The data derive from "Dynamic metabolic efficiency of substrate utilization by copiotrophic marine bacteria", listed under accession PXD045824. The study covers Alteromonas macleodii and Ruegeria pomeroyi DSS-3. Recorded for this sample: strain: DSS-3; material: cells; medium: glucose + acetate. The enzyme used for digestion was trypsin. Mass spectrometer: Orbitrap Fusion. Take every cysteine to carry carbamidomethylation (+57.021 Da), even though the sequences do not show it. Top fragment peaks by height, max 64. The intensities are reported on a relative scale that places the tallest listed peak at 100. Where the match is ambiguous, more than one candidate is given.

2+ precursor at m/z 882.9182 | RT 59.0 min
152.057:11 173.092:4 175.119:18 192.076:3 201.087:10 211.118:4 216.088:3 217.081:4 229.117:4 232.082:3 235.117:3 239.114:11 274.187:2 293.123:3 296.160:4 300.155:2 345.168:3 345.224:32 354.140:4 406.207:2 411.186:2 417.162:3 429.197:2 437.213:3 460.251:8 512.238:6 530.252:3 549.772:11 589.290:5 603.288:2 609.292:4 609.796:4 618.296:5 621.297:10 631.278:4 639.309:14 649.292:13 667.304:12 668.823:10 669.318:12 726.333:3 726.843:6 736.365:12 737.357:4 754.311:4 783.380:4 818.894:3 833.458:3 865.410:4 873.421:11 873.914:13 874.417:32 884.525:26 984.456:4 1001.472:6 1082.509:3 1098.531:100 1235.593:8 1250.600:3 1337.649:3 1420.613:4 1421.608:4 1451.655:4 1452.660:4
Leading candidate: EAIDTHPQHFEDAVR (high, 99%)
Calculated mass: 1763.8227 Da | Precursor error: -0.5 ppm | Explained intensity: 73% | Protein: Lipoprotein, putative (SPO3094, Q5LNV9) | Measured neutral mass: 1763.822 Da | Order not shown by the fragments: E1-A2
Fragment matches: 173.092 a(2), 175.119 y(1), 201.087 b(2), 211.118 internal TH-28, 217.081 internal DT, 229.117 internal ID, 235.117 internal HP, 239.114 internal TH, 274.187 y(2), 296.160 b(3)-18, 300.155 internal AID, 345.224 y(3), 354.140 internal DTH, 411.186 b(4)-18, 429.197 b(4), 437.213 y(7)(2+), 460.251 y(4), 512.238 b(5)-18, 549.772 y(9)(2+), 589.290 y(5), 609.292 y(10)-18(2+), 609.796 y(10)-18(2+)+i, 618.296 y(10)(2+), 639.309 a(6), 649.292 b(6)-18, 667.304 b(6), 668.823 y(11)(2+), 669.318 y(11)(2+)+i, 726.333 y(12)(2+), 736.365 y(6), 754.311 internal PQHFED, 873.421 y(7), 873.914 precursor-18(2+), 984.456 y(8)-17, 1001.472 y(8), 1098.531 y(9), 1235.593 y(10), 1420.613 b(12), 1421.608 b(12)+i, 1451.655 y(12), 1452.660 y(12)+i